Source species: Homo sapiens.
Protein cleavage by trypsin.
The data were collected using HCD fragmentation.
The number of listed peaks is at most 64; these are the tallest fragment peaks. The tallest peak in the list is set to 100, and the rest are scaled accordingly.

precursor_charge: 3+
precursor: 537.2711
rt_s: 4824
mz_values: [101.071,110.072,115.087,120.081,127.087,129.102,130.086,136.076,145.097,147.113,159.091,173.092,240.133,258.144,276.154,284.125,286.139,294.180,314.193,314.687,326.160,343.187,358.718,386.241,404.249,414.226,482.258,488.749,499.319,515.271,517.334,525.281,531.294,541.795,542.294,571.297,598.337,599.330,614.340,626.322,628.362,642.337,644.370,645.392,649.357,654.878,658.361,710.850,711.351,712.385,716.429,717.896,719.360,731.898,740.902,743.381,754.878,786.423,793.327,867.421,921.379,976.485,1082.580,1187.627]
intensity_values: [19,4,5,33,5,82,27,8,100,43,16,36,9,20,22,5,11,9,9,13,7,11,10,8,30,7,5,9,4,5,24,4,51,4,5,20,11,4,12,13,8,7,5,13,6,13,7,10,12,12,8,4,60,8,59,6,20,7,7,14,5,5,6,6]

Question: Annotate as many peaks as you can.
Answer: 147.113 y1 +K | 276.154 y2 +E | 404.249 y3 +K | 517.334 y4 +L | 645.392 y5 +Q | 716.429 y6 +A | 358.718 y6++ | 867.421 y7 +C(triox) | 626.322 y10++ +RLD | 719.360 y11++ +W | 754.878 y12++ +A | 173.092 b2 +TA | 515.271 b4 +WR | 743.381 b6 +LD | 129.102 y1-H2O | 130.086 y1-NH3 | 258.144 y2-H2O | 386.241 y3-H2O | 499.319 y4-H2O | 314.193 y5-H2O++ | 710.850 y11-NH3++ | 145.097 a2 | 343.187 WR internal | 414.226 AWR internal | 571.297 WRLD internal | 101.071 immonium Q | 159.091 immonium W | 711.351 y11-NH3++ M+1

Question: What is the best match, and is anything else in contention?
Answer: TAWRLDC(triox)AQLKEK - 90%

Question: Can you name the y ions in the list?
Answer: y1, y2, y3, y4, y5, y6, y7, y10, y11 and y12.

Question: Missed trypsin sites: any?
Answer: Cleavage was missed after R4 and K11, for a total of 2.